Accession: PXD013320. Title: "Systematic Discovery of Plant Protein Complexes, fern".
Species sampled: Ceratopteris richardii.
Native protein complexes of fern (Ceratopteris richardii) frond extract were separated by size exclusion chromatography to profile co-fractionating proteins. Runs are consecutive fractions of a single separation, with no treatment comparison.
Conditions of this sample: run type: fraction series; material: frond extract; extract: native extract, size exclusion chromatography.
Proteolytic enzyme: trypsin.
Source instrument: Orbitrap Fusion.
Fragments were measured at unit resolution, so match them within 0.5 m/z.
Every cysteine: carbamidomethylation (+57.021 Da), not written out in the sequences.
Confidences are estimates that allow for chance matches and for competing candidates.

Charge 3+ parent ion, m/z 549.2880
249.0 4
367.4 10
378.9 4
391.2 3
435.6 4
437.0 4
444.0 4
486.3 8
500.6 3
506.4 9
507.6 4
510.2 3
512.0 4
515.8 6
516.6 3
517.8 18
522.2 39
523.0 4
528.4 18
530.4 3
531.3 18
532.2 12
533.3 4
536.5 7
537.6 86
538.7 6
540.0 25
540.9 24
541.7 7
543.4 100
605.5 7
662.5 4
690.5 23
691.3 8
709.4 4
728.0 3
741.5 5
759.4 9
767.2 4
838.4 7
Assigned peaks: y6 759.4 | y10^2+ 605.5 | y12^2+ +GL 690.5 | y13^3+ +H 506.4 | b2-H2O 249.0 | precursor-H2O^3+ 543.4
Ranking:
* EHGLHSILSHM[Oxidation]QLK, probability 90%
Mods: oxidation on M11
Chemical formula: C71H116N22O21S
Calculated mass: 1644.8406 Da
Error: +0.9 ppm
Share of listed intensity explained: 29%
Cleavages seen: 4 of 13
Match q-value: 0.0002
Protein: Aldehyde dehydrogenase domain-containing protein (KP509_24G037400, A0A8T2RTV5)
Location: 479-492
Taxon: Ceratopteris richardii
Observed mass: 1644.842 Da